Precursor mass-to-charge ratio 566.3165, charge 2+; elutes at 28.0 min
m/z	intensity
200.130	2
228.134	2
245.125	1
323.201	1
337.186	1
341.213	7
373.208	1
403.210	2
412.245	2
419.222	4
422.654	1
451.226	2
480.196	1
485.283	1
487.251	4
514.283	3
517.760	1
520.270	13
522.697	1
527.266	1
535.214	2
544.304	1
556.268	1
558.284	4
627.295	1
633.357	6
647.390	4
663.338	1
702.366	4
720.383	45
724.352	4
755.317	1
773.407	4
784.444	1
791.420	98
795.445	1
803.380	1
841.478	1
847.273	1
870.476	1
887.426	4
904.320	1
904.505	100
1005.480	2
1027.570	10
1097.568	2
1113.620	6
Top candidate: NLLASITNASK 99%
Mods: none | Theoretical neutral mass: 1130.6295 Da | Mass error: -9.8 ppm | Matched intensity: 79% | Backbone bonds with an ion: 6 of 10 | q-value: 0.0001 | Precursor neutral mass: 1130.618 Da | Residues whose order the peaks leave open: N1-L2, N8-K11
Explained peaks: 419.222 is y4 | 520.270 is y5 | 633.357 is y6 | 720.383 is y7 | 791.420 is y8 | 904.505 is y9 | 228.134 is b2 | 341.213 is b3 | 702.366 is y7-H2O | 773.407 is y8-H2O | 373.208 is internal ASIT

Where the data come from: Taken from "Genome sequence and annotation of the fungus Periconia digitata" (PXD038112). Taxon: Periconia digitata. Protease used: trypsin. Run on timsTOF Pro.